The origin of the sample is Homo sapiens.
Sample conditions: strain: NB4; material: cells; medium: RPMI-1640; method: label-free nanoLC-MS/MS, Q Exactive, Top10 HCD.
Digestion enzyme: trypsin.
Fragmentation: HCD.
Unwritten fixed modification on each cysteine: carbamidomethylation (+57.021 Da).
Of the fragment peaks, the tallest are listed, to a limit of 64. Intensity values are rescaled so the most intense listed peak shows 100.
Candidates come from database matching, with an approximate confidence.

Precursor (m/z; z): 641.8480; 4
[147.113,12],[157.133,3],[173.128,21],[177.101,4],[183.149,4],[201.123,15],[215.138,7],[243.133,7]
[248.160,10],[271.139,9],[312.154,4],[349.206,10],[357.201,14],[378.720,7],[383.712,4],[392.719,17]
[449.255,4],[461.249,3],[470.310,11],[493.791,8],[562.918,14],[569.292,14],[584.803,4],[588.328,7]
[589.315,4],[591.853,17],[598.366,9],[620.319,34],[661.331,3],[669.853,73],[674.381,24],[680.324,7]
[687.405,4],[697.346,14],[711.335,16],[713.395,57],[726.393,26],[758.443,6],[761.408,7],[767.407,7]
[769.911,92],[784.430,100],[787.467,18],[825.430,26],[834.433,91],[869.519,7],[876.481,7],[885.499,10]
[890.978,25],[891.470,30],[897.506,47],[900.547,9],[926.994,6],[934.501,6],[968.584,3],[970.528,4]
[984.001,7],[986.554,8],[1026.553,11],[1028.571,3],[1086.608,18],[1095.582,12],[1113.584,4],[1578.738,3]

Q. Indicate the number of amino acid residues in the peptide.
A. It has 23 residues.

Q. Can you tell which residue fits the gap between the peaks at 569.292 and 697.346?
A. Peak-to-peak difference 128.054; matches glutamine (Q), residue mass 128.059.

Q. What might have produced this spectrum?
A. IRTVQDALESLVARESVQGYTTK (0.99)

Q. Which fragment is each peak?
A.
- y1, 147.113
- internal-TV-CO, 173.128
- internal-TV, 201.123
- internal-LE-CO, 215.138
- internal-LE, 243.133
- y2, 248.160
- y3, 349.206
- b6(2+), 357.201
- b7-H2O(2+), 383.712
- b7(2+), 392.719
- b8(2+), 449.255
- b4, 470.310
- y5, 569.292
- y10(2+), 584.803
- b5, 598.366
- y11(2+), 620.319
- y12-NH3(2+), 661.331
- y12(2+), 669.853
- y6-NH3, 680.324
- y6, 697.346
- b6, 713.395
- y13(2+), 726.393
- y14-NH3(2+), 761.408
- b7-NH3, 767.407
- y14(2+), 769.911
- b7, 784.430
- y15-H2O(2+), 825.430
- y15(2+), 834.433
- a8, 869.519
- b16-NH3(2+), 876.481
- y16(2+), 890.978
- b8, 897.506
- b17(2+), 934.501
- y18(2+), 984.001
- b9, 1026.553
- b10-H2O, 1095.582
- b10, 1113.584

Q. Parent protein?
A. Ubiquitin carboxyl-terminal hydrolase 10 (USP10, Q14694), residues 640 to 662.

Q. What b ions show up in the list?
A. b4, b5, b6, b7, b8, b9, b10 and b17.